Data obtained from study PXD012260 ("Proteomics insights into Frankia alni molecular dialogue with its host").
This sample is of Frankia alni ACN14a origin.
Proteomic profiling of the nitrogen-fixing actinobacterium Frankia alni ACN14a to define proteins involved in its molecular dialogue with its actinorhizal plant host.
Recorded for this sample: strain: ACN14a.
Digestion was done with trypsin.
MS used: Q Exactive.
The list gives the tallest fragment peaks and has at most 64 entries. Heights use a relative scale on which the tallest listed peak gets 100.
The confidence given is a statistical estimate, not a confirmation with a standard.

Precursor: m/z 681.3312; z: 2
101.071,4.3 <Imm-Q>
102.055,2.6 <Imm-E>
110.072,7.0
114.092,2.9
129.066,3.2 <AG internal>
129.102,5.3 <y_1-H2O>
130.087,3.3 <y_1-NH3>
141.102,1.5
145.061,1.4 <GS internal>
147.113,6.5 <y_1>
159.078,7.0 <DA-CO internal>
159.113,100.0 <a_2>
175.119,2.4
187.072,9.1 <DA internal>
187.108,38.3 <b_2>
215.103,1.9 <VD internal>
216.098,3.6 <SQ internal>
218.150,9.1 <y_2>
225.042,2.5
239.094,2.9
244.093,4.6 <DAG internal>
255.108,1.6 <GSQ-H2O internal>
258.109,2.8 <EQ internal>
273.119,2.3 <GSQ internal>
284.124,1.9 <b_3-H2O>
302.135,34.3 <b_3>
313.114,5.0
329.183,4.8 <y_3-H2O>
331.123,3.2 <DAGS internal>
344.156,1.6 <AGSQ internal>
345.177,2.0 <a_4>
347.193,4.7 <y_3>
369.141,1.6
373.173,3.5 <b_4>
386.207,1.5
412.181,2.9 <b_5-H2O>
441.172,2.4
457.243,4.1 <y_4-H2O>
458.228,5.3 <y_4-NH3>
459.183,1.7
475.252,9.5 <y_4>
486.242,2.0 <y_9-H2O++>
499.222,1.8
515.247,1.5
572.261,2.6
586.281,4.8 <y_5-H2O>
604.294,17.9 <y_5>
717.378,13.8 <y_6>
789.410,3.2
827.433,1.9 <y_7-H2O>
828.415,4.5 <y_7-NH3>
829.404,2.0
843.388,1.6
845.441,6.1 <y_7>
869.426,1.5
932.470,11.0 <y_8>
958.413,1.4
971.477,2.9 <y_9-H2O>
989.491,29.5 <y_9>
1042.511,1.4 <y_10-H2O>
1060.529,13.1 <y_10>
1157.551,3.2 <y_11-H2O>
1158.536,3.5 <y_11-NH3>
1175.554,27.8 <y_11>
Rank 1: SVDAGSQIEQEAK
Certainty: 99%
Precursor error: +0.6 ppm
Matched intensity: 90%
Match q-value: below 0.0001
Protein: Oxidoreductase, short-chain dehydrogenase/reductase (FRAAL4026, Q0RIK0)
Location: 41-53
Species: Frankia alni